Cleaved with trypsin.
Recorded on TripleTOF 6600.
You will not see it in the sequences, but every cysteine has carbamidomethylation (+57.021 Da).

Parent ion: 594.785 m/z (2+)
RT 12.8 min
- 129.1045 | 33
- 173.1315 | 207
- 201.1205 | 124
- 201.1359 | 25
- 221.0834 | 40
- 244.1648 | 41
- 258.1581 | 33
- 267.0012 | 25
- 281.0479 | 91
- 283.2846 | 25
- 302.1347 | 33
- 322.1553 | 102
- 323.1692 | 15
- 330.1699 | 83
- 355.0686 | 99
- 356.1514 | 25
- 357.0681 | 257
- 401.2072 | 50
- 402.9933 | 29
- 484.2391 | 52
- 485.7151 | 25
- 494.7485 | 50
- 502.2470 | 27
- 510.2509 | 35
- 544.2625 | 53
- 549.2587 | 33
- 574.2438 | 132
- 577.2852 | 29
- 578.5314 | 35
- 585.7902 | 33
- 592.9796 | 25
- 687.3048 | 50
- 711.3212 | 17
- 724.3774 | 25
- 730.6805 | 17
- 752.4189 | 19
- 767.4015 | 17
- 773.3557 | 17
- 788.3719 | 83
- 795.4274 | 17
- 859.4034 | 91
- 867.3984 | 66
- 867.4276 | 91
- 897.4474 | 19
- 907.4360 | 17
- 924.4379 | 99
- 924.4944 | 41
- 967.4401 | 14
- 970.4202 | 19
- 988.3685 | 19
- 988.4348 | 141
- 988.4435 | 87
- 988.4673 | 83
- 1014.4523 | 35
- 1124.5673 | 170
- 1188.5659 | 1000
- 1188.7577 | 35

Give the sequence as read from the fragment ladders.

At charge 2+, a precursor m/z of 594.785 gives a neutral mass of 1187.555 Da.

The y-ion series, read from the C-terminus, with a start of 19.018 (water plus a proton):
y2 322.1553: +303.1375 = perhaps M(+15.99) + R (order unknown)
y4 574.2438: +252.0885 = perhaps D + H (order unknown)
y6 788.3719: +214.1281 = perhaps L/I + T (order unknown)
y7 859.4034: +71.0315 = A
y8 988.4435: +129.0401 = E
Remaining mass between the last y ion and MH+: 200.12 = perhaps L/I + S, or T + V (order unknown)

From a start of one proton (1.007), the b ions read from the N-terminal end:
b2 201.1205: +200.1132 = perhaps L/I + S, or T + V (order unknown)
b3 330.1699: +129.0494 = E
b4 401.2072: +71.0373 = A
b5 502.2470: +101.0398 = T
b? 867.4276: +365.1806 = a gap (residues unknown)
b? 1014.4523: +147.0247 = M(+15.99)
Beyond the last b ion, up to the whole peptide (MH+, less water): 156.10 = R

The complement of y 574.2438 lies 113.08 from b 502.2470: L/I

That gives [gap 200.1132]EATL[gap 252.0885]M(+15.99)R; these steps do not settle the rest. Read L as L or I.

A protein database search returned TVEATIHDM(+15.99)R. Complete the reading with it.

200.1132: TV, 200.116 by calculation
252.0885: HD, 252.086 by calculation
Peptide mass: 1187.560 Da (calculated).

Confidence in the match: almost certain, 99%
Peak assignments: 1188.5659 = precursor; 173.1315 = a2; 574.2438 = y4; 201.1205 = b2; 322.1553 = y2; 859.4034 = y7; 867.4276 = b8; 988.4435 = y8; 330.1699 = b3; 788.3719 = y6; 544.2625 = y9²⁺; 484.2391 = b5-H2O; 401.2072 = b4; 494.7485 = y8²⁺; 687.3048 = y5; 1014.4523 = b9; 258.1581 = y2-CH4SO; 302.1347 = int EAT; 585.7902 = precursor-H2O²⁺; 502.2470 = b5; 724.3774 = y6-CH4SO; 485.7151 = y8-H2O²⁺; 752.4189 = b7; 970.4202 = y8-H2O